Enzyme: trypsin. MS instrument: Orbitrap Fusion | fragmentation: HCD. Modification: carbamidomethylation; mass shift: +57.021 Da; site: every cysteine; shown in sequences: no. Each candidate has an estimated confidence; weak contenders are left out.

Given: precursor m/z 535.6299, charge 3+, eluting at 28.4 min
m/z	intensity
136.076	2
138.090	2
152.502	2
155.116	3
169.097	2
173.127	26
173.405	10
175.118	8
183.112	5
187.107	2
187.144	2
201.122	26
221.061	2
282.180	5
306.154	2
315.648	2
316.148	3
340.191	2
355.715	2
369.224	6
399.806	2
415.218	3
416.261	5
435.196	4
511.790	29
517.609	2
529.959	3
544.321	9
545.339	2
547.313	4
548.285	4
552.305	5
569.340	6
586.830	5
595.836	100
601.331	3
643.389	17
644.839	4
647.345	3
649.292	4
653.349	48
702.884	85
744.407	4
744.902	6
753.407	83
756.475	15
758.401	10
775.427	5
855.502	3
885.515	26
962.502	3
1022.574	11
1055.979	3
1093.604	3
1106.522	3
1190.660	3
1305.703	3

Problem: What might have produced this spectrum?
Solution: VTVDPAHEIVQIQR
Certainty: 0.99

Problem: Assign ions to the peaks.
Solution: 169.097 -> internal-PA, 173.127 -> a2, 175.118 -> y1, 183.112 -> b2-H2O, 201.122 -> b2, 282.180 -> b3-H2O, 306.154 -> internal-PAH, 316.148 -> internal-TVD, 415.218 -> b4, 416.261 -> y3, 435.196 -> internal-PAHE, 511.790 -> y8 2+, 529.959 -> prec-NH3 3+, 544.321 -> y4, 547.313 -> y9 2+, 548.285 -> internal-PAHEI, 586.830 -> y10-H2O 2+, 595.836 -> y10 2+, 643.389 -> y5, 644.839 -> y11-NH3 2+, 653.349 -> y11 2+, 702.884 -> y12 2+, 744.407 -> y13-H2O 2+, 744.902 -> y13-H2O 2+ M+1, 753.407 -> y13 2+, 756.475 -> y6, 885.515 -> y7, 962.502 -> b9, 1022.574 -> y8, 1093.604 -> y9, 1190.660 -> y10, 1305.703 -> y11

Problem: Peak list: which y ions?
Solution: y1, y3, y4, y5, y6, y7, y8, y9, y10, y11, y12 and y13.